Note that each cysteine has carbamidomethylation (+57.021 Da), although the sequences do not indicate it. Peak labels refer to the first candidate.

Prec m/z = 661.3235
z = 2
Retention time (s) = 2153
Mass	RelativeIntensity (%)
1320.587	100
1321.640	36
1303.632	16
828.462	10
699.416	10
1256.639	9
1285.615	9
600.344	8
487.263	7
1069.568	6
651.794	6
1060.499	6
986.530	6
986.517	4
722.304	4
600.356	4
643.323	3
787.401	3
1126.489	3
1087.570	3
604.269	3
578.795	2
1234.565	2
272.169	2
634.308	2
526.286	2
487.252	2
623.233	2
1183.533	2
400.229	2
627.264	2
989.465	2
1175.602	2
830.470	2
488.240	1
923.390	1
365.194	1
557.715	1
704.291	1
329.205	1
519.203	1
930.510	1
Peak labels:
272.169 y2 +PR
400.229 y3 +Q
487.263 y4 +S
600.344 y5 +I
699.416 y6 +V
828.462 y7 +E
986.530 y9 +GT
1087.570 y10 +T
623.233 b6
722.304 b7 +V
1069.568 y10-18
578.795 y11-18(2+)
704.291 b7-18
1321.640 parent
Proposed sequence: M[+15.9949]STGTEVISQPR, very strong
Backbone bonds with an ion: 8 of 11
Precursor neutral mass: 1320.632 Da
Residues the ladder does not order: M1-S2, G4-T5, P11-R12

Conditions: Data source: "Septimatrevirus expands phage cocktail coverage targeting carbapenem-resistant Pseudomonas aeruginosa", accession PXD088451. Peptides were produced with trypsin as the protease. Acquisition instrument: timsTOF HT.